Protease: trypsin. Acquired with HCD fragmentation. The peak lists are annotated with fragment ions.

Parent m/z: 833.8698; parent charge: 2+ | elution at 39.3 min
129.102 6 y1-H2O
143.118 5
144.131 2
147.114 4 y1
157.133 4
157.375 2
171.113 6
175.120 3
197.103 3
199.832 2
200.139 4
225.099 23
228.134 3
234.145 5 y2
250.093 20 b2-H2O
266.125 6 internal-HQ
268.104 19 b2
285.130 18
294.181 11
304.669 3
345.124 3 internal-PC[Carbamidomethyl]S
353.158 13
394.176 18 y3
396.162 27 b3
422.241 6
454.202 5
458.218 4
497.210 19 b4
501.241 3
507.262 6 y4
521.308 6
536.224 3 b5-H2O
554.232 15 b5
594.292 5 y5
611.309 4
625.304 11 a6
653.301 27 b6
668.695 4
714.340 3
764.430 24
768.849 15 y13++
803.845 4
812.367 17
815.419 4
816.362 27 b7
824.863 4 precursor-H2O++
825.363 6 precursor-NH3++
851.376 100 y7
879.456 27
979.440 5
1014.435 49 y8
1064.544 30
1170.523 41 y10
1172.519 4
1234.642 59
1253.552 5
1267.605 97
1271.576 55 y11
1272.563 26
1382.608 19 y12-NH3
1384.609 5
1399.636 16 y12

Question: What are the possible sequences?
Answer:
#1 [Carbamyl]-SHQTGVYPC[Carbamidomethyl]SLC[Carbamidomethyl]SK, very high